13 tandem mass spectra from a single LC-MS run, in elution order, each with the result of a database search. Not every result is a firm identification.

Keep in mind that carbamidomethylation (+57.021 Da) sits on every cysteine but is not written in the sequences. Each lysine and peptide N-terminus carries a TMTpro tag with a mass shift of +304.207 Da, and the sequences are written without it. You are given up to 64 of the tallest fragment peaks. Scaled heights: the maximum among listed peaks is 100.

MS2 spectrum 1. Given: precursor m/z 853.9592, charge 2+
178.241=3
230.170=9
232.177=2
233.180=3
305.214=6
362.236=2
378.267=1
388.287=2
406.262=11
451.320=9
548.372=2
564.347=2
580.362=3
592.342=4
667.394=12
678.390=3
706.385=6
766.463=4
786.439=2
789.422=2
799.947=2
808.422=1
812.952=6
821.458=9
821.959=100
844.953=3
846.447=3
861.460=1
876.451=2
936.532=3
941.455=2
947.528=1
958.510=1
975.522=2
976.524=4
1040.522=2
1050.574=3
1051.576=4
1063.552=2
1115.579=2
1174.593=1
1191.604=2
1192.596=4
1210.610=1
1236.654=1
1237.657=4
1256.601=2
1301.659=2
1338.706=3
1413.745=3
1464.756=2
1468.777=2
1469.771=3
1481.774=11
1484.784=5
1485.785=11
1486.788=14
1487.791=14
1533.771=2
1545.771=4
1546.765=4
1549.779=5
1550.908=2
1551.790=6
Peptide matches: {"TWNM(+15.99)SVSEK with an M+1 precursor": "almost certain, 99%"}
Fragment matches:
y1 451.320
y2 580.362
y3 667.394
y4 766.463
b1 406.262
b2 592.342
b3 706.385
y6-CH4SO 936.532
y7-CH4SO 1050.574
y8-CH4SO 1236.654
b4-CH4SO 789.422
b5-CH4SO 876.451
b6-CH4SO 975.522
a1 378.267
a2 564.347
a3 678.390
parent-CH4SO++ 821.458
tag ion 305.214
parent-CH4SO++ isotope 821.959
b6-CH4SO isotope 976.524
y7-CH4SO isotope 1051.576
y8-CH4SO isotope 1237.657

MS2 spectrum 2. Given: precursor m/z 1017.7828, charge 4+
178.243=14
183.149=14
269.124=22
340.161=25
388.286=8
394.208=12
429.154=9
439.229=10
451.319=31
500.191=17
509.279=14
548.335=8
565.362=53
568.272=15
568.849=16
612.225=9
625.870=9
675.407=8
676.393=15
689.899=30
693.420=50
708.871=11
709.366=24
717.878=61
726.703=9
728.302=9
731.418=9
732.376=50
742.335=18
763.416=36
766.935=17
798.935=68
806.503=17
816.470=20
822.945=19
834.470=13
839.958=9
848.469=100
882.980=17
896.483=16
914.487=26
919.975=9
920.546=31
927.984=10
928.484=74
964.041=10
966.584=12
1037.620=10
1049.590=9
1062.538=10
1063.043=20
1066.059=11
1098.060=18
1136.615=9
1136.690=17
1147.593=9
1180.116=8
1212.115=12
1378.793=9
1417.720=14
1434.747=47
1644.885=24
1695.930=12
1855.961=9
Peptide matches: {"NKDAVNQM(+15.99)AVCPGNAVEPLPSNSENLQNK with an M+1 precursor": "almost certain, 99%"}
Fragment matches:
y1 451.319
y2 565.362
y3 693.420
y4 806.503
y5 920.546
y6 1049.590
y7 1136.615
y10 1434.747
y10++ 717.878
y12 1644.885
y12++ 822.945
b3 966.584
b4 1037.620
b5 1136.690
b5++ 568.849
b6++ 625.870
b7 1378.793
b7++ 689.899
b8++ 763.416
b9++ 798.935
b10 1695.930
b10++ 848.469
b11 1855.961
b11++ 928.484
b14++ 1062.538
b15++ 1098.060
b16++ 1147.593
b17++ 1212.115
y2-NH3 548.335
y3-H2O 675.407
y3-NH3 676.393
y10-NH3 1417.720
y10-H2O++ 708.871
y10-NH3++ 709.366
b10-NH3++ 839.958
b11-NH3++ 919.975
int PGN 269.124
int PGNA 340.161
int CPGN 429.154
int PGNAV 439.229
int PGNAVE 568.272
b14++ isotope 1063.043

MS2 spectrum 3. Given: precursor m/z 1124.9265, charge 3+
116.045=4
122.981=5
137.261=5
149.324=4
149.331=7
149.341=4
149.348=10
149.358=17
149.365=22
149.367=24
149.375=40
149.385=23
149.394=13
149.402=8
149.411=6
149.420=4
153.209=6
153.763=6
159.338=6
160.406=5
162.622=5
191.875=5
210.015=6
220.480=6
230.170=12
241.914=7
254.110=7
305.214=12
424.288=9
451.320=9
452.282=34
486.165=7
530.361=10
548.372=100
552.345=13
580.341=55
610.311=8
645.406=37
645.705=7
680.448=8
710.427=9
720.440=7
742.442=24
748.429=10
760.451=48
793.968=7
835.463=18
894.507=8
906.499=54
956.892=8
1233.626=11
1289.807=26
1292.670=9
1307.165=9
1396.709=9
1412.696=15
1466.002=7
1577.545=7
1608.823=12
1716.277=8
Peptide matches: {"FQPASAPAEDCISSSTEPKPDPK with an M+1 precursor": "highly likely, 90%"}
Fragment matches:
y1 451.320
y2 548.372
y4 760.451
y6 1289.807
y6++ 645.406
y17++ 1233.626
y21++ 1396.709
b1 452.282
b2 580.341
b4 748.429
b5 835.463
b6 906.499
b21++ 1412.696
y2-H2O 530.361
y4-H2O 742.442
a1 424.288
a2 552.345
a4 720.440
tag ion 305.214

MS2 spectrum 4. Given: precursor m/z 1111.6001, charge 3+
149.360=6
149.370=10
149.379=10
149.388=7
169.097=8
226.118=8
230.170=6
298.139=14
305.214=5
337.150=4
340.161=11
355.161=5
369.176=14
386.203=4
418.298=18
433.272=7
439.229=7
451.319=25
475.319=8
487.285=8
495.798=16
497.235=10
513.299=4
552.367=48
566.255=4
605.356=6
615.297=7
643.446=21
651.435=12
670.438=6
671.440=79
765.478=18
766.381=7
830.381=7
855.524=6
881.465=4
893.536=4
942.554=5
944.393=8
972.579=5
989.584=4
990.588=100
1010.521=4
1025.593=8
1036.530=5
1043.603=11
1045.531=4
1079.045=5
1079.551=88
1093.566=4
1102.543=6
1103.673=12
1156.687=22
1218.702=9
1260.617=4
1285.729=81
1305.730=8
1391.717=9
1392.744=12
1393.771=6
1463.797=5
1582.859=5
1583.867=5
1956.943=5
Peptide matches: {"LGPVPSSTIEPAEAQSASSDLPQNVTK with an M+1 precursor": "almost certain, 98%"}
Fragment matches:
y1 451.319
y2 552.367
y3 651.435
y4 765.478
y5 893.536
y6 990.588
y6++ 495.798
y7 1103.673
y8 1218.702
y9 1305.730
y11 1463.797
b1 418.298
b2 475.319
b4 671.440
b6 855.524
b7 942.554
b8 1043.603
b9 1156.687
b10 1285.729
b13 1582.859
y6-H2O 972.579
y6-NH3++ 487.285
y18-H2O++ 1079.551
b8-H2O 1025.593
a4 643.446
int PA 169.097
int PQ 226.118
int EPA 298.139
int PQN 340.161
int PAEA 369.176
int PQNV 439.229
int PAEAQ 497.235
int PSSTIE 615.297
tag ion 305.214
b13 isotope 1583.867

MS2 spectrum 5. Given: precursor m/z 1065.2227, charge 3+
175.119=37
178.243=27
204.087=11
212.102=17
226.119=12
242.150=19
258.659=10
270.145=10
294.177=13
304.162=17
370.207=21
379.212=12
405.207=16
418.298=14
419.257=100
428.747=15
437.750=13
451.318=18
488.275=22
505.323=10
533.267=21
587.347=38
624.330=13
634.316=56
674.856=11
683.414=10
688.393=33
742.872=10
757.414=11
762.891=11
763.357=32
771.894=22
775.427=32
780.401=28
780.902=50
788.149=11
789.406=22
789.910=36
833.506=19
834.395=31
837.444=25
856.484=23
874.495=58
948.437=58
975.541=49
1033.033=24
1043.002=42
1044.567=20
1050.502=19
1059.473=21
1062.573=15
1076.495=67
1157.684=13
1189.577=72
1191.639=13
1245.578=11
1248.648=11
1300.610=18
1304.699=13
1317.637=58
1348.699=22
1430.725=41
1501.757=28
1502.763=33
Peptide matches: {"NPATSVTSQGTQTLALQLQNAETQTER with an M+2 precursor": "almost certain, 99%"}
Fragment matches:
y1 175.119
y2 304.162
y3 405.207
y4 533.267
y5 634.316
y6 763.357
y7 834.395
y8 948.437
y9 1076.495
y10 1189.577
y11 1317.637
y12 1430.725
y13 1501.757
b1 419.257
b3 587.347
b4 688.393
b5 775.427
b6 874.495
b7 975.541
b8 1062.573
b11 1348.699
y9-NH3 1059.473
y11-NH3 1300.610
y13-NH3++ 742.872
b5-H2O 757.414
b6-H2O 856.484
b8-H2O 1044.567
int LQ 242.150
int PAT 270.145
int QLQ 370.207
y13 isotope 1502.763

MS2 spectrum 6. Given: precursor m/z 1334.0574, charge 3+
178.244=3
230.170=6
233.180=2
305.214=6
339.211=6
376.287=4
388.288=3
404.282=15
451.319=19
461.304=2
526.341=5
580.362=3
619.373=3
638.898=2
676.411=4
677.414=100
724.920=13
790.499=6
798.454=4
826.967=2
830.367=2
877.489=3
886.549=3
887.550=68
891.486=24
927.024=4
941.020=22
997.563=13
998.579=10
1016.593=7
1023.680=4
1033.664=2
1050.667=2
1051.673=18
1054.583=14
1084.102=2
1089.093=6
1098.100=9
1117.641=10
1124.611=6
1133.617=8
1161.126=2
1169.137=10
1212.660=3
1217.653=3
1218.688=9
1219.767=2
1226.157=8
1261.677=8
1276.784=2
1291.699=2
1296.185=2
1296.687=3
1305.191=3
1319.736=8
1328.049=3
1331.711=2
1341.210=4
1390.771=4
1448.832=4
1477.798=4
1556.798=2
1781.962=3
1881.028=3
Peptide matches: {"VGGTKPAGGDFGEVLNSAANASATTTEPLPEK with an M+1 precursor": "almost certain, 99%"}
Fragment matches:
y1 451.319
y2 580.362
y3 677.414
y3++ 339.211
y4 790.499
y5 887.550
y6 1016.593
y7 1117.641
y8 1218.688
y9 1319.736
y10 1390.771
y11 1477.798
b1 404.282
b2 461.304
b4 619.373
b5 1051.673
b5++ 526.341
b7 1219.767
b8 1276.784
b8++ 638.898
b10 1448.832
b10++ 724.920
b11++ 798.454
b12++ 826.967
b13 1781.962
b13++ 891.486
b14 1881.028
b14++ 941.020
b15++ 997.563
b16++ 1054.583
b17++ 1098.100
b18++ 1133.617
b19++ 1169.137
b20++ 1226.157
b21++ 1261.677
b22++ 1305.191
b27++ 1556.798
y6-H2O 998.579
b5-H2O 1033.664
b17-H2O++ 1089.093
b18-H2O++ 1124.611
b20-NH3++ 1217.653
b22-H2O++ 1296.185
b22-NH3++ 1296.687
b23-H2O++ 1331.711
a1 376.287
a5 1023.680
parent-NH3+++ 1328.049
tag ion 305.214

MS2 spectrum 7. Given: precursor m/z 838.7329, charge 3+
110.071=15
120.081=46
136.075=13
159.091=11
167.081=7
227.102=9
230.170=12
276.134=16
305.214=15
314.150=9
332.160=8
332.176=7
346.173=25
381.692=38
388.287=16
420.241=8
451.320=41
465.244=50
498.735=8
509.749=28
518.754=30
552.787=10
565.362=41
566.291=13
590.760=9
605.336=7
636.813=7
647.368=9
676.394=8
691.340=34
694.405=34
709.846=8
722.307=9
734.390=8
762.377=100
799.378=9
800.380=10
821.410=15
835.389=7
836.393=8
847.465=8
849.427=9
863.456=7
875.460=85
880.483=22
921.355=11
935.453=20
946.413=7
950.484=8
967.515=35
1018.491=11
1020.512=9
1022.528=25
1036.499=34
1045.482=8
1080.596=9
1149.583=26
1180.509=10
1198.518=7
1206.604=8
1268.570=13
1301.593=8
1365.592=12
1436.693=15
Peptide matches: {"YESDM(+15.99)VTGGYAALINLCCR with an M+1 precursor": "more likely than not, 65%", "anything else": "less likely, 35%"}
Fragment matches:
y5 722.307
y6 835.389
b4 799.378
b5 946.413
b6 1045.482
imm Y 136.075
tag ion 305.214
b4 isotope 800.380
y6 isotope 836.393

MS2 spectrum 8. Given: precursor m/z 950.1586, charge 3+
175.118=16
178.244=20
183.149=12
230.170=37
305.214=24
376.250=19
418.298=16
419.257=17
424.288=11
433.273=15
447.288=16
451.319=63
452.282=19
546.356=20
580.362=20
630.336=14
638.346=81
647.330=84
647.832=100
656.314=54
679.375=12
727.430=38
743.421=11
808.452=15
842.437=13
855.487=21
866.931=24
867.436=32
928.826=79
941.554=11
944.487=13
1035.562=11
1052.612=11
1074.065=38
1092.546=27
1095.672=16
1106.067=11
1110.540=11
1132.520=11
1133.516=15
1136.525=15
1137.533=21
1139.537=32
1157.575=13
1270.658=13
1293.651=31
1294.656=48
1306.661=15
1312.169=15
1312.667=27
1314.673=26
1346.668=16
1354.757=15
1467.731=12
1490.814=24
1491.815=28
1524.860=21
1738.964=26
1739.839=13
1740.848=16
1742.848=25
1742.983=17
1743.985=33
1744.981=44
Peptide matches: {"FADTRPWDPLNDM(+15.99)IQFEK with an M+1 precursor": "highly likely, 90%"}
Fragment matches:
y1 451.319
y2 580.362
y3 727.430
y4 855.487
b1 452.282
b3 638.346
b8 1293.651
b8++ 647.330
b12++ 866.931
y10-CH4SO 1490.814
a1 424.288
tag ion 305.214
b8++ isotope 647.832
b12++ isotope 867.436
b8 isotope 1294.656
y10-CH4SO isotope 1491.815

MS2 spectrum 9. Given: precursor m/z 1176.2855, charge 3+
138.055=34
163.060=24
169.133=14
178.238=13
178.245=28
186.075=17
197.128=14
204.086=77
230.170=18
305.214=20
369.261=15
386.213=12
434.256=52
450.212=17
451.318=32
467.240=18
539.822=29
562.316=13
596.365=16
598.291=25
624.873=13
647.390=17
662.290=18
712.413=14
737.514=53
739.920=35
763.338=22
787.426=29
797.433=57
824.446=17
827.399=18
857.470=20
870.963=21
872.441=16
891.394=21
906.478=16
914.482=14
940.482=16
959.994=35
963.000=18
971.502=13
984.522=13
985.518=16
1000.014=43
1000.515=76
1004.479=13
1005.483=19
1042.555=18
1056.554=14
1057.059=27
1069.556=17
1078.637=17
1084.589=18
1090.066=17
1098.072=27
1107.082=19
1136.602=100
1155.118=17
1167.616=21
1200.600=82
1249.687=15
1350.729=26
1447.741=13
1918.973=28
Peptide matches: {"KPEDLTADDFSNGLTLPVIQTPDM(+15.99)QR with an M+1 precursor": "almost certain, 99%"}
Fragment matches:
y3 450.212
y5 662.290
y6 763.338
y7 891.394
y8 1004.479
y10 1200.600
b1 737.514
b1++ 369.261
b4 1078.637
b4++ 539.822
b5++ 596.365
b8++ 739.920
b9++ 797.433
b10++ 870.963
b11++ 914.482
b12++ 971.502
b13++ 1000.014
b14++ 1056.554
b15++ 1107.082
y3-CH4SO 386.213
y5-CH4SO 598.291
y7-CH4SO 827.399
y8-CH4SO 940.482
y10-CH4SO 1136.602
y11-CH4SO 1249.687
y12-CH4SO 1350.729
b15-H2O++ 1098.072
b16-NH3++ 1155.118
tag ion 305.214
b13++ isotope 1000.515
y8 isotope 1005.483
b14++ isotope 1057.059

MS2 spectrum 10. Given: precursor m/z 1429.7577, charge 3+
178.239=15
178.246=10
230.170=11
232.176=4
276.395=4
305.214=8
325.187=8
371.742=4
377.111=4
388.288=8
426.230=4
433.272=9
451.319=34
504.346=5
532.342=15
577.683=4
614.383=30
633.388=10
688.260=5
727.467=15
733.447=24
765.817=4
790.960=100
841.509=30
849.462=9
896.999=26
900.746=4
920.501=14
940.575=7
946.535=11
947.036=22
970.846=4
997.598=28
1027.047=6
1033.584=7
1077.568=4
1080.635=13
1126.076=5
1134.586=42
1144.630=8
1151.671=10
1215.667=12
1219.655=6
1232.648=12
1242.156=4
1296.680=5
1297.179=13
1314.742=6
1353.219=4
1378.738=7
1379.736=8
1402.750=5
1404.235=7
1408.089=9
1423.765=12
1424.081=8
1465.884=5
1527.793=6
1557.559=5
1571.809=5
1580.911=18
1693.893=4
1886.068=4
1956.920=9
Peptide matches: {"GAVTSEALKDPDVCTDPVQLTTYAM(+15.99)GVNIYK with an M+2 precursor": "almost certain, 98%"}
Fragment matches:
y1 451.319
y2 614.383
y3 727.467
y4 841.509
y5 940.575
y6 997.598
y7 1144.630
y8 1215.667
y9 1378.738
b2 433.272
b3 532.342
b4 633.388
b6 849.462
b7 920.501
b8 1033.584
b9 1465.884
b9++ 733.447
b10 1580.911
b10++ 790.960
b12++ 896.999
b13++ 946.535
b16++ 1134.586
b18++ 1232.648
b19++ 1296.680
b20++ 1353.219
y7-CH4SO 1080.635
y8-CH4SO 1151.671
y9-CH4SO 1314.742
b16-NH3++ 1126.076
a3 504.346
int PVQ 325.187
int CTD 377.111
int PDVCTD 688.260
tag ion 305.214
b13++ isotope 947.036
b19++ isotope 1297.179
y9 isotope 1379.736

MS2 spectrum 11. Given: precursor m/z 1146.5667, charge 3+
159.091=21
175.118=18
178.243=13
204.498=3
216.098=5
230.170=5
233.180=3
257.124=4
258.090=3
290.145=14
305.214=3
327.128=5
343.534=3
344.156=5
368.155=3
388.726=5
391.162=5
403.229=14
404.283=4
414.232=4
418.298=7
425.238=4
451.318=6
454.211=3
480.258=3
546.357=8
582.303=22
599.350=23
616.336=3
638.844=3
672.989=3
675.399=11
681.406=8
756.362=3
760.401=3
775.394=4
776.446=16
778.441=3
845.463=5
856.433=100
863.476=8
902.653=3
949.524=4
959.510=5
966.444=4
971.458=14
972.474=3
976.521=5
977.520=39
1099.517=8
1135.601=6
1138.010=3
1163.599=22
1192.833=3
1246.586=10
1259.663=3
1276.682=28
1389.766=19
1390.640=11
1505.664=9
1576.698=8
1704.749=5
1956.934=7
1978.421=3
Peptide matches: {"LQETSNWLLSQQQADGSFQDPCPVLDR with an M+1 precursor": "almost certain, 99%"}
Fragment matches:
y1 175.118
y2 290.145
y3 403.229
y5 599.350
y7 856.433
y8 971.458
y9 1099.517
y10 1246.586
y12 1390.640
y13 1505.664
y14 1576.698
y15 1704.749
b1 418.298
b2 546.357
b3 675.399
b4 776.446
b5 863.476
b6 977.520
b7 1163.599
b8 1276.682
b9 1389.766
b5-H2O 845.463
b6-H2O 959.510
b8-NH3 1259.663
a6 949.524
a7 1135.601
int SQ 216.098
int QQ 257.124
int PC 258.090
int SQQ 344.156
int FQD 391.162
int PVLD 425.238
int PCPV 454.211
imm W 159.091
tag ion 305.214

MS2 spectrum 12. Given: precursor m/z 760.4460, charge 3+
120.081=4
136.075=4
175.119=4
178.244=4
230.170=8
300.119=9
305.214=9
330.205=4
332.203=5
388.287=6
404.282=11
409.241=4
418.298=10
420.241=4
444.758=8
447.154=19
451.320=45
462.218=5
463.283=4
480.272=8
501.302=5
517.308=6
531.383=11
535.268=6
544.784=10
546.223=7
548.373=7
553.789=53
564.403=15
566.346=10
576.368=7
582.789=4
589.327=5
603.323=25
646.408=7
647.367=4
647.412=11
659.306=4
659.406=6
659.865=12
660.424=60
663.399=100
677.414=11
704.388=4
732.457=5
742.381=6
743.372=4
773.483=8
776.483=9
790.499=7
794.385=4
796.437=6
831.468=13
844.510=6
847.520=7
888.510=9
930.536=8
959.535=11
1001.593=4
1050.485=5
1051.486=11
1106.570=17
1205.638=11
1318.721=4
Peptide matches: {"LLEPSDM(+15.99)VLLAIPDK with an M+1 precursor": "almost certain, 99%"}
Fragment matches:
y1 451.320
y2 566.346
y3 663.399
y3++ 332.203
y4 776.483
y5 847.520
b1 418.298
b2 531.383
b3 660.424
b5 844.510
b6 959.535
b7 1106.570
b8 1205.638
b9 1318.721
int PSD 300.119
int PSDM(+15.99) 447.154
int PSDM(+15.99)V 546.223
int PSDM(+15.99)VL 659.306
tag ion 305.214

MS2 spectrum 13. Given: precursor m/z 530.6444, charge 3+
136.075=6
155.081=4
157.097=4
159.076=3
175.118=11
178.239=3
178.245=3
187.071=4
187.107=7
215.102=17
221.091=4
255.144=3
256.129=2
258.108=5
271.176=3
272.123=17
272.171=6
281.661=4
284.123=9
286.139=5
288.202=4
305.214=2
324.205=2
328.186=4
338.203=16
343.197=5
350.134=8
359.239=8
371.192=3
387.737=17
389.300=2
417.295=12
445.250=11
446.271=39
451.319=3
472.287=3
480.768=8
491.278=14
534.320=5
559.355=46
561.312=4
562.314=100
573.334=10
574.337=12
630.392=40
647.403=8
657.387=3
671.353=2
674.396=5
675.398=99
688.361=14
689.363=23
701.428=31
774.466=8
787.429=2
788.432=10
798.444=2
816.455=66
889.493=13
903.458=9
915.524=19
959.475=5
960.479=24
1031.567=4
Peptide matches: {"GEAIVDAALSALR": "almost certain, 99%"}
Fragment matches:
y1 175.118
y2 288.202
y3 359.239
y4 446.271
y5 559.355
y6 630.392
y7 701.428
y8 816.455
y9 915.524
b2 491.278
b3 562.314
b4 675.398
b5 774.466
b6 889.493
b8 1031.567
y2-NH3 271.176
y8-H2O 798.444
b4-H2O 657.387
a3 534.320
a4 647.403
int SA 159.076
int DA 187.071
int VD-CO 187.107
int VD 215.102
int DAA 258.108
int VDA 286.139
int IVD 328.186
int AALS 343.197
int DAAL 371.192
tag ion 305.214

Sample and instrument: The sample is from Homo sapiens. Cell pellets lysed in NP-40 buffer with protease and phosphatase inhibitors; 50 µg protein trypsin-digested, TMTpro labelled, fractionated, and analysed on an Orbitrap Fusion Lumos with MS2 acquisition. The sample: strain: GSC456; material: glioblastoma stem cells; health: glioblastoma; fraction: 04. The digestion used trypsin. Peptides were fragmented with HCD and the spectra were recorded on Orbitrap Fusion Lumos.